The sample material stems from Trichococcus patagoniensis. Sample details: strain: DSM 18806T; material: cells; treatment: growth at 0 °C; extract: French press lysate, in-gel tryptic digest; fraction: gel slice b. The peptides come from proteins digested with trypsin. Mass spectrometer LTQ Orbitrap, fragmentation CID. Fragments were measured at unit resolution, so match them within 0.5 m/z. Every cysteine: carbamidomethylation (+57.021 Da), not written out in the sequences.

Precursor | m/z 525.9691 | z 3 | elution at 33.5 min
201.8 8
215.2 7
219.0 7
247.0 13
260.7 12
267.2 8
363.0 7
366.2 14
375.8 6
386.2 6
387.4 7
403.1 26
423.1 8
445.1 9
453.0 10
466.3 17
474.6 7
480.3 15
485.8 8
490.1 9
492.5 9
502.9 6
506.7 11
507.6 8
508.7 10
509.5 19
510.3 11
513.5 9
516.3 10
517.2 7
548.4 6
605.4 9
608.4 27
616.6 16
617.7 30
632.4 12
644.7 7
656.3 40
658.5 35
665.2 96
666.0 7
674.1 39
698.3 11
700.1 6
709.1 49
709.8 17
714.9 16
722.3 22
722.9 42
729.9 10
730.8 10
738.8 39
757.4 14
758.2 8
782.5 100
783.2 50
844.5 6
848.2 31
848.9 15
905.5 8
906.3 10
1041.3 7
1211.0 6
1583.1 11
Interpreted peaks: y6 516.3, y9 2+ +DLT 423.1, y12 2+ +TIR 608.4, y13 2+ +N 665.2, y14 2+ +F 738.8, b2 +VF 247.0, b8 2+ 480.3, b12 2+ 644.7, y13-H2O 2+ 656.3, y14-H2O 2+ 729.9, a2 219.0, y8 2+ or b6 2+ 366.2, y5 or b4-NH3 445.1
Proposed peptide: VFNTIRDLTAGVAAK
Match probability: 99%
Modifications: none
Theoretical neutral mass: 1574.8780 Da
Precursor mass error: +4.7 ppm
Share of listed intensity explained: 26%
Bonds covered: 7 of 14
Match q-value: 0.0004
Order taken from the database: T4-R6, D7-L8, A10-V12, A13-K15